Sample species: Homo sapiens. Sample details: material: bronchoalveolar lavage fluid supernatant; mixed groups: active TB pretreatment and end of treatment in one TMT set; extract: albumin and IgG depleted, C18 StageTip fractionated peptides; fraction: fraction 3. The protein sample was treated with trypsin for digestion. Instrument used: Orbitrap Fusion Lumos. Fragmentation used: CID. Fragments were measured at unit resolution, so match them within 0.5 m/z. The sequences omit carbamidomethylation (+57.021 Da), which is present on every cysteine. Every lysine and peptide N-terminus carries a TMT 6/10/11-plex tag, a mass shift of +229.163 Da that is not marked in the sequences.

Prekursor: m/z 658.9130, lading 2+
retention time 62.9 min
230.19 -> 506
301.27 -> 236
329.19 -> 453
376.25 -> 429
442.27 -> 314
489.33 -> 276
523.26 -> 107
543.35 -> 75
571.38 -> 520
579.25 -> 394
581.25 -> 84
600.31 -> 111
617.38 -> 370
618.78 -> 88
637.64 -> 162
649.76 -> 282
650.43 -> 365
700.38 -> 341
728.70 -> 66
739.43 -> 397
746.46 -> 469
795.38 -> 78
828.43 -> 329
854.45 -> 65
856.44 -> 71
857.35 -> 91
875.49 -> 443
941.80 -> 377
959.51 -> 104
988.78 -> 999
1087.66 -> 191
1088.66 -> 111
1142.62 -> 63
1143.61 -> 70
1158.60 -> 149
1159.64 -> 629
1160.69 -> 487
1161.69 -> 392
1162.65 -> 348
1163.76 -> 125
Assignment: VLEEQLK
Confidence: 0.99
PTMs: only the fixed ones; Calculated mass: 1315.8117 Da; Mass error: -0.2 ppm; Cleavages seen: 6 of 6; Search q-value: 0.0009
Labelled peaks:
230.19 -> 506 unassigned
301.27 -> 236 a(1)+
329.19 -> 453 b(1)+
376.25 -> 429 y(1)+
442.27 -> 314 b(2)+
489.33 -> 276 y(2)+
523.26 -> 107 unassigned
543.35 -> 75 a(3)+
571.38 -> 520 b(3)+
579.25 -> 394 unassigned
581.25 -> 84 unassigned
600.31 -> 111 y(3)-NH3+
617.38 -> 370 y(3)+
618.78 -> 88 unassigned
637.64 -> 162 unassigned
649.76 -> 282 p-H2O++
650.43 -> 365 unassigned
700.38 -> 341 b(4)+
728.70 -> 66 unassigned
739.43 -> 397 unassigned
746.46 -> 469 y(4)+
795.38 -> 78 unassigned
828.43 -> 329 b(5)+
854.45 -> 65 unassigned
856.44 -> 71 unassigned
857.35 -> 91 unassigned
875.49 -> 443 y(5)+
941.80 -> 377 unassigned
959.51 -> 104 unassigned
988.78 -> 999 unassigned
1087.66 -> 191 unassigned
1088.66 -> 111 unassigned
1142.62 -> 63 unassigned
1143.61 -> 70 unassigned
1158.60 -> 149 unassigned
1159.64 -> 629 unassigned
1160.69 -> 487 unassigned
1161.69 -> 392 unassigned
1162.65 -> 348 unassigned
1163.76 -> 125 unassigned